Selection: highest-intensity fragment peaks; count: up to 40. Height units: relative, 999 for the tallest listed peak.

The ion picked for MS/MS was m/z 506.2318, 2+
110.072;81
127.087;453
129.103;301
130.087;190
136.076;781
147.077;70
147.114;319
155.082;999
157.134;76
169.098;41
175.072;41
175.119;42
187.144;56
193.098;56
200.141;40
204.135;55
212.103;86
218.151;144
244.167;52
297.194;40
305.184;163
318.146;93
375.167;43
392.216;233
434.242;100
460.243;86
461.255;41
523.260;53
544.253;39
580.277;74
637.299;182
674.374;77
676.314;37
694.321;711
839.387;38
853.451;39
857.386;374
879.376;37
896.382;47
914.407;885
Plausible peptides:
#1 PGYGGGMSSAK, 0.99
Modifications: none
Formula: C42H66N12O15S
Monoisotopic mass: 1010.4491 Da
Mass error: -0.1 ppm
Bonds covered: 10 of 10
Measured neutral mass: 1010.449 Da
Cleavage: one end was not made by the enzyme
Order not shown by the fragments: none
Identified fragments: 127.087 a2, 129.103 y1-H2O, 130.087 y1-NH3, 136.076 Imm-Y, 147.077 internal-SS-CO, 147.114 y1, 155.082 b2, 175.072 internal-SS, 200.141 y2-H2O, 218.151 y2, 305.184 y3, 318.146 b3, 375.167 b4, 392.216 y4, 523.260 y5, 580.277 y6, 637.299 y7, 676.314 y8-H2O, 694.321 y8, 857.386 y9, 914.407 y10

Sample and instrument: The peptides result from digestion with trypsin. Method used for fragmentation: HCD.